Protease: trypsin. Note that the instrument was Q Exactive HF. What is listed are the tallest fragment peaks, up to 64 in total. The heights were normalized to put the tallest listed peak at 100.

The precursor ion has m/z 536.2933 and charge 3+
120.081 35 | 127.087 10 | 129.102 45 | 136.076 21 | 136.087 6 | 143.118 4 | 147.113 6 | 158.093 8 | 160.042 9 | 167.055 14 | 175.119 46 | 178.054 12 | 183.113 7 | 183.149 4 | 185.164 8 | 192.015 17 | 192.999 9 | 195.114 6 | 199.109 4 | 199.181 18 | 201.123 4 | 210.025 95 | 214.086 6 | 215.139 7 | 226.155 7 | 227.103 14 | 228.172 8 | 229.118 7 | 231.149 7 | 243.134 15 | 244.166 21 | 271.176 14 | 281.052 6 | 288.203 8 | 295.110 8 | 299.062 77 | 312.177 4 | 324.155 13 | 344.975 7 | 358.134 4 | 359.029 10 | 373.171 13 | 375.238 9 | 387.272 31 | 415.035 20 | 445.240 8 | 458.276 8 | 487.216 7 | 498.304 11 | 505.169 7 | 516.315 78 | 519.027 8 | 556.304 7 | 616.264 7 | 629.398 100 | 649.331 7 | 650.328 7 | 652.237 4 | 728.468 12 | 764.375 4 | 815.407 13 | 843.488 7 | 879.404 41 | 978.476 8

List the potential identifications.
#1 KVFM[Oxidation]QNDVIEVLR (prob. 0.99)

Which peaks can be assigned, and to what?
m/z 175.12: y1
m/z 288.20: y2
m/z 387.27: y3
m/z 516.32: y4
m/z 629.40: y5
m/z 728.47: y6
m/z 843.49: y7
m/z 228.17: b2
m/z 375.24: b3
m/z 650.33: b5
m/z 764.38: b6
m/z 879.40: b7
m/z 978.48: b8
m/z 158.09: y1-NH3
m/z 271.18: y2-NH3
m/z 498.30: y4-H2O
m/z 458.28: b4-CH4SO
m/z 815.41: b7-CH4SO
m/z 201.12: int EV-CO
m/z 215.14: int IE-CO
m/z 229.12: int EV
m/z 243.13: int IE
m/z 295.11: int FM[Oxidation]
m/z 358.13: int QND
m/z 505.17: int M[Oxidation]QND
m/z 120.08: imm(F)

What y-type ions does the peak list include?
y1, y2, y3, y4, y5, y6 and y7.

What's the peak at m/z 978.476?
Identity of m/z 978.476: b8 - the first 8 residues (KVFMQNDV), charge 1+.